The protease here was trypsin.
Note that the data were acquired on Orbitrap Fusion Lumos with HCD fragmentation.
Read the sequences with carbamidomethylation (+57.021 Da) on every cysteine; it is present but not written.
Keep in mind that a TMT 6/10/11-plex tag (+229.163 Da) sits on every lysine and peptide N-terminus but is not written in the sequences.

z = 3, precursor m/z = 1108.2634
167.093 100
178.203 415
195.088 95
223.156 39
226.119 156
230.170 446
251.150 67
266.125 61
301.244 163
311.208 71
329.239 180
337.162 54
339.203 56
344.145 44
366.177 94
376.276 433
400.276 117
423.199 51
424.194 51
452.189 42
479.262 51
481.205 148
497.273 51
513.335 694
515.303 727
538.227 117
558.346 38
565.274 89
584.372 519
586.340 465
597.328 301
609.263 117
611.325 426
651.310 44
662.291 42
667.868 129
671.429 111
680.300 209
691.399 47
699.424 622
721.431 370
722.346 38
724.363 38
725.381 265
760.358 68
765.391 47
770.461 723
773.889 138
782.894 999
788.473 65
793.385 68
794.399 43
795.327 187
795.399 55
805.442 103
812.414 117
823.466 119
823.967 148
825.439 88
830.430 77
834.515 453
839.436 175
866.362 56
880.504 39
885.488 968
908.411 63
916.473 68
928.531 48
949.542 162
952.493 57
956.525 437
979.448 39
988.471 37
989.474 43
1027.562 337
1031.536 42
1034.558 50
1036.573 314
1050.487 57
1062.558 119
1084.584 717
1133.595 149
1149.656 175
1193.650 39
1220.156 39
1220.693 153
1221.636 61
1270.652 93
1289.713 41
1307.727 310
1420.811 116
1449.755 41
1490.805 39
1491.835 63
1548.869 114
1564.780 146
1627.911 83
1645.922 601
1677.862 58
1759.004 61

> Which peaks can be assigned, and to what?
  167.09 internal-GH-CO
  195.09 internal-GH
  223.16 internal-HL-CO
  226.12 internal-PGA
  230.17 cleaved tag
  251.15 internal-HL
  266.13 internal-AGH
  301.24 a1+
  329.24 b1+
  337.16 internal-AAGH
  339.20 internal-LPGA
  344.15 internal-LDD
  366.18 internal-HLD
  376.28 y1+
  400.28 b2+
  423.20 internal-GHLD
  481.21 internal-HLDD
  497.27 internal-PGALSA
  513.34 y2+
  515.30 b3+
  558.35 a4+
  584.37 y3+
  586.34 b4+
  611.33 b11++
  667.87 b12++
  671.43 a5+
  699.42 b5+
  721.43 y4+
  725.38 b13++
  770.46 b6+
  773.89 b14-H2O++
  782.89 b14++
  823.47 y14++
  823.97 y14++ M+1
  830.43 b15-H2O++
  834.52 y5+
  839.44 b15++
  885.49 b7+
  916.47 b17++
  928.53 a8+
  949.54 y6+
  956.53 b8+
  1027.56 b9+
  1036.57 y7+
  1084.58 b10+
  1149.66 y8+
  1193.65 a11+
  1220.69 y9+
  1221.64 b11+
  1289.71 y10-H2O+
  1307.73 y10+
  1420.81 y11+
  1449.76 b13+
  1548.87 y13+
  1564.78 b14+
  1627.91 y14-H2O+
  1645.92 y14+
  1677.86 b15+
  1759.00 y15+

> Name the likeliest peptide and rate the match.
- VADALAS(fo)AAGHLDDLPGALSALSDLHAHK (90%)